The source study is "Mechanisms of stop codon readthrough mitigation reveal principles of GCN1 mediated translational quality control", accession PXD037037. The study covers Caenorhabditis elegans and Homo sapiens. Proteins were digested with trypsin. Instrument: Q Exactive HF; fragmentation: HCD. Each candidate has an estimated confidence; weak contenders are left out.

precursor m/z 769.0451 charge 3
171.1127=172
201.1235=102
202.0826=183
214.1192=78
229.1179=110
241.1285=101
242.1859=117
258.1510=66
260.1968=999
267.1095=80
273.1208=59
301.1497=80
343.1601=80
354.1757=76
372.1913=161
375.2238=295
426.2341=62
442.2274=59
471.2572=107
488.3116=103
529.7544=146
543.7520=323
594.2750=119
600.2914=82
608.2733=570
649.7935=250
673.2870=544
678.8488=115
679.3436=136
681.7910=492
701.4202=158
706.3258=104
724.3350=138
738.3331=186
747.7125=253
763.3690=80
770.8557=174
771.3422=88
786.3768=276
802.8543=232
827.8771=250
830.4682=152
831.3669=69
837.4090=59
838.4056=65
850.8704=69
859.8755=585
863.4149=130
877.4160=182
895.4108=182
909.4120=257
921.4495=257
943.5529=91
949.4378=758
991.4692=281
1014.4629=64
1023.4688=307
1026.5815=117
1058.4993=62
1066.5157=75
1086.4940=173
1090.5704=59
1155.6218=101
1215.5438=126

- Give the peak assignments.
  y2 +LK 260.1968
y3 +D 375.2238
y4 +I 488.3116
y7 +GGV 701.4202
y8 +E 830.4682
y9 +I 943.5529
y10 +M[+15.9949] 1090.5704
y12++ +HE 678.8488
b6 673.2870
b7 +L 786.3768
b8 +Y 949.4378
b9 +H 1086.4940
b9++ 543.7520
b10 +E 1215.5438
b10++ 608.2733
b11++ +M[+15.9949] 681.7910
b12++ +I 738.3331
b13++ +E 802.8543
b14++ +G 831.3669
b15++ +G 859.8755
b16++ +V 909.4120
b18++ +ID 1023.4688
y2-H2O 242.1859
y10-CH4SO 1026.5815
y11-CH4SO 1155.6218
b2-NH3 241.1285
b15-H2O++ 850.8704
b18-H2O++ 1014.4629
a9 1058.4993
prec-CH4SO+++ 747.7125
prec-NH3+++ 763.3690
internal-DL-CO 201.1235
internal-GGV 214.1192
internal-DL 229.1179
internal-HE 267.1095
internal-NDL 343.1601

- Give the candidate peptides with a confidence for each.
  TREGNDLYHEM[+15.9949]IEGGVIDLK
Match probability: 99%
Runners-up: none in contention

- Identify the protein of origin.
  ATP synthase subunit beta, mitochondrial (atp-2, P46561, Caenorhabditis elegans), residues 249 to 268.

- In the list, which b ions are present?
  b6, b7, b8, b9, b10, b11, b12, b13, b14, b15, b16 and b18.

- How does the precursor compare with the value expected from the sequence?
  Error in ppm: +3.4 (calculated m/z 769.0425).

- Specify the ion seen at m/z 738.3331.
  The peak at m/z 738.3331 belongs to b12++, i.e. the first 12 residues (TREGNDLYHEMI), charge 2+.